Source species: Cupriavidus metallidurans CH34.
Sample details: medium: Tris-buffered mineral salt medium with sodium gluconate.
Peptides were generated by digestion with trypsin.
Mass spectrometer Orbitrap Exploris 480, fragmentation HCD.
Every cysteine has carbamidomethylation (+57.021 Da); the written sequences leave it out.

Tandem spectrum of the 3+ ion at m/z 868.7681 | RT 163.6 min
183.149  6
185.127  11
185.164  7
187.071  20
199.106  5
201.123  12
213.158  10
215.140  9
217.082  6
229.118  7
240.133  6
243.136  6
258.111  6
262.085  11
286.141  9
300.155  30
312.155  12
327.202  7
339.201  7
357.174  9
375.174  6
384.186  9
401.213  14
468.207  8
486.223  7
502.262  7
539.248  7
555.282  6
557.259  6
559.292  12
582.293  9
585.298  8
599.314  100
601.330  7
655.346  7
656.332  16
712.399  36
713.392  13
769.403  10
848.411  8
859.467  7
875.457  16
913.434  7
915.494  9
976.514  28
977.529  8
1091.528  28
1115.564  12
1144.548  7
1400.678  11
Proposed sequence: GELGEVAIM(+15.99)NLADALDTYIPTPER
Estimated probability: 0.99
Modifications: oxidation on M9; Molecular formula: C113H182N28O40S; Error: +1.4 ppm; Cleavages seen: 15 of 23; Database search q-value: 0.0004; Protein: Elongation factor Tu (tuf1, Q1LI13); Location: 184-207; Species: Cupriavidus metallidurans; Measured neutral mass: 2603.282 Da; Residues the ladder does not order: G1-E2, M9-A14, P22-R24
What each peak is: 401.213 (y3 +PER); 502.262 (y4 +T); 599.314 (y5 +P); 712.399 (y6 +I); 875.457 (y7 +Y); 976.514 (y8 +T); 1091.528 (y9 +D); 187.071 (b2 +GE); 300.155 (b3 +L); 357.174 (b4 +G); 486.223 (b5 +E); 585.298 (b6 +V); 656.332 (b7 +A); 769.403 (b8 +I); 1400.678 (b14); 384.186 (y3-NH3); 582.293 (y5-NH3); 1115.564 (y20-H2O++); 1144.548 (y21-NH3++); 468.207 (b5-H2O); 185.127 (AI internal); 199.106 (PT internal); 201.123 (EV-CO internal); 217.082 (DT internal); 229.118 (EV internal); 262.085 (M(+15.99)N internal); 286.141 (GEV internal)